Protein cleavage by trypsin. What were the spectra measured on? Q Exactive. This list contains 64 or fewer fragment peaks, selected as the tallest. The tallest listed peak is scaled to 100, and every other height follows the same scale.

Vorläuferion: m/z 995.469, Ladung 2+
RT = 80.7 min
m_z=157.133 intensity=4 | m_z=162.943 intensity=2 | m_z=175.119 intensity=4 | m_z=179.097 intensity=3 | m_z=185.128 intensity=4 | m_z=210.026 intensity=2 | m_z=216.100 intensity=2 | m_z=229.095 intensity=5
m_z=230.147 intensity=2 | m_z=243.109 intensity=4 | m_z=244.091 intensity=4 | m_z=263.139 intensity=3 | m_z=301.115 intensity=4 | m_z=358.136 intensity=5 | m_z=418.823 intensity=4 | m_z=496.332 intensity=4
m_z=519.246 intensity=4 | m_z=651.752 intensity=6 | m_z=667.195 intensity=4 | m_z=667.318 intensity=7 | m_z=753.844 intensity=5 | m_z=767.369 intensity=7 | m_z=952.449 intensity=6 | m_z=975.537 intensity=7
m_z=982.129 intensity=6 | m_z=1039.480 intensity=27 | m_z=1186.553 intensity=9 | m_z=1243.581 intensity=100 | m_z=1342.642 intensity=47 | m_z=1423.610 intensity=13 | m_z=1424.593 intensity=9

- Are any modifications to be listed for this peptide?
  None.

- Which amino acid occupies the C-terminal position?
  It is arginine (R).

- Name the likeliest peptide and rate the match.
  LAGNEYVGFSNATFQSER
ID confidence: 0.99
Runners-up: n/a

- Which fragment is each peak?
  175.119 [y1] | 767.369 [y6] | 952.449 [y8] | 1039.480 [y9] | 1186.553 [y10] | 1243.581 [y11] | 1342.642 [y12] | 185.128 [b2] | 157.133 [a2] | 216.100 [internal-QS] | 243.109 [internal-AGN] | 244.091 [internal-NE] | 263.139 [internal-YV] | 301.115 [internal-GNE]

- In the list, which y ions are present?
  y1, y6, y8, y9, y10, y11 and y12.

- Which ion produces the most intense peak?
  The ion at m/z 1243.581 is y11, corresponding to the last 11 residues (GFSNATFQSER), charge 1+.

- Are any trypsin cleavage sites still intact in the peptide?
  Zero missed sites.